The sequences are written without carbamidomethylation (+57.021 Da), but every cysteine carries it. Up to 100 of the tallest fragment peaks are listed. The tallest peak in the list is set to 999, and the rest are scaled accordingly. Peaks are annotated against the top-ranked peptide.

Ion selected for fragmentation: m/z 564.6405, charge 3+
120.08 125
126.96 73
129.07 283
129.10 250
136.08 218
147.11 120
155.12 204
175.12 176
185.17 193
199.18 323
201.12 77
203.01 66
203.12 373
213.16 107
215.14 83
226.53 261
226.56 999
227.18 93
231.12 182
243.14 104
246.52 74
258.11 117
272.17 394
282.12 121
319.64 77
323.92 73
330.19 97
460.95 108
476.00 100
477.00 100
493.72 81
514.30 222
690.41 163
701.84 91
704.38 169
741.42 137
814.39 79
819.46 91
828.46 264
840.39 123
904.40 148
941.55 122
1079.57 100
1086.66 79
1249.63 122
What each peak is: b2 = 129.07, y1 = 175.12, b3 = 258.11, y2 = 272.17, GSH internal = 282.12, y4 = 514.30, y7 = 741.42, y8 = 828.46, y9 = 941.55
Candidates, best first: {"GAEVGSHILSGAVIEPR": "confident, 99%"}
PTMs: none
Chemical formula: C73H122N22O24
Monoisotopic mass: 1690.9002 Da
Cleavages seen: 8 of 16
Observed mass: 1690.900 Da
Order not shown by the fragments: G1-A2, V4-I8, G11-V13, I14-E15

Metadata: Sample species: Fomitopsis pinicola. Proteins were cut into peptides with trypsin. What were the spectra measured on? Orbitrap Exploris 480.